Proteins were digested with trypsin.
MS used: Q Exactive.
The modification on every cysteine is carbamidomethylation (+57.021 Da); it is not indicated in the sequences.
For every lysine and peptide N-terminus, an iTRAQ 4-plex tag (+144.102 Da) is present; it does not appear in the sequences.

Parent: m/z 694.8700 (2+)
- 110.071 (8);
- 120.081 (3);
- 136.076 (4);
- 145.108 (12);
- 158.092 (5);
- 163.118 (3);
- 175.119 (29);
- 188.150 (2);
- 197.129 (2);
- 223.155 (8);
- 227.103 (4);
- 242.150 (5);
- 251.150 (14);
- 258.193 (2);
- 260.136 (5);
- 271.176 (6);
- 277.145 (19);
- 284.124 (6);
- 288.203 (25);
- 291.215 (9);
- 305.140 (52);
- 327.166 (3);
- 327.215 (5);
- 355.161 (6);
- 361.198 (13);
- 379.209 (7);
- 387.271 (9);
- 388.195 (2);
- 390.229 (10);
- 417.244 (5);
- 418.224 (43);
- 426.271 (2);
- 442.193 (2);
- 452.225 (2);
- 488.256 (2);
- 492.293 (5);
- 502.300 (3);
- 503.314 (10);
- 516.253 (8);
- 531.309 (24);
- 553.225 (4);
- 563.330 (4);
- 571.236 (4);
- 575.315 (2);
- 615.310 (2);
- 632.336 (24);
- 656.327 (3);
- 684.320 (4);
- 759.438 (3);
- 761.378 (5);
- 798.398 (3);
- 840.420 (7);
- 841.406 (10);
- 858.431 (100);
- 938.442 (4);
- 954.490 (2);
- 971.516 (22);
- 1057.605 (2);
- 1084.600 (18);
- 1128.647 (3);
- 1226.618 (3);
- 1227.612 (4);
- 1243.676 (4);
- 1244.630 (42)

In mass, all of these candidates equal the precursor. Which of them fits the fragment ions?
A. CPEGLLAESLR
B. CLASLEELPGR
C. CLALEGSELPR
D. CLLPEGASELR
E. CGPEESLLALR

D
Matched b and y ions stand at 5 for A, 5 for B, 5 for C, 12 for D and 4 for E.

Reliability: secure, 99%
Fragment annotation:
ion	m/z
y1	175.119
y2	288.203
y3	417.244
y5	575.315
y6	632.336
y7	761.378
y8	858.431
y9	971.516
y10	1084.600
b1	305.140
b2	418.224
b3	531.309
y1-NH3	158.092
y2-NH3	271.176
y6-NH3	615.310
y8-H2O	840.420
y8-NH3	841.406
b8-H2O	954.490
a1	277.145
a2	390.229
a3	503.314
internal-PE	227.103
internal-PEG	284.124
internal-PEGA	355.161
internal-PEGAS	442.193
internal-PEGASE	571.236
tag ion	145.108